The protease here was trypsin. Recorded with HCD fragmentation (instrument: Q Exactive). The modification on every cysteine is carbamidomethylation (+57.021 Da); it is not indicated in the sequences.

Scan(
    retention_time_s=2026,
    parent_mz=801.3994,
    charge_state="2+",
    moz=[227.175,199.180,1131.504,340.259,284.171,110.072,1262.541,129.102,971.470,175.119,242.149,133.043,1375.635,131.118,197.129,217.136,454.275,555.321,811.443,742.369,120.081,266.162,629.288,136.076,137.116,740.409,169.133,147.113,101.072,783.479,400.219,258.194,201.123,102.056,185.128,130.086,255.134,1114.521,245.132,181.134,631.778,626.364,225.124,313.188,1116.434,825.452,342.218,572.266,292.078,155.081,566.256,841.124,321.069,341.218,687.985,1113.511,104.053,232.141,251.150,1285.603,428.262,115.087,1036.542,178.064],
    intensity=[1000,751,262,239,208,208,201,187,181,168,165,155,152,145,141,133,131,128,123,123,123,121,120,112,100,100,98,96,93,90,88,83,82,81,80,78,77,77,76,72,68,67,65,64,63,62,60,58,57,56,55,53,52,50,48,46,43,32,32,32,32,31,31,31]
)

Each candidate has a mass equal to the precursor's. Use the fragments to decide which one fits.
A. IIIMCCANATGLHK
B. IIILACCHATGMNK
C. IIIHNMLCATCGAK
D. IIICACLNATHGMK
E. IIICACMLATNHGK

Answer A: IIIMCCANATGLHK.

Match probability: 0.99
Assigned peaks:
104.053	immonium M
110.072	immonium H
129.102	y1-H2O
130.086	y1-NH3
133.043	immonium C(cam)
147.113	y1
199.180	a2
217.136	internal IM-CO
227.175	b2
245.132	internal IM
251.150	internal LH
266.162	y2-H2O
284.171	y2
292.078	internal MC
321.069	internal CC
340.259	b3
454.275	y4
555.321	y5
566.256	y10 2+
626.364	y6
631.778	y11 2+
740.409	y7
811.443	y8
971.470	y9
1131.504	y10
1262.541	y11
1375.635	y12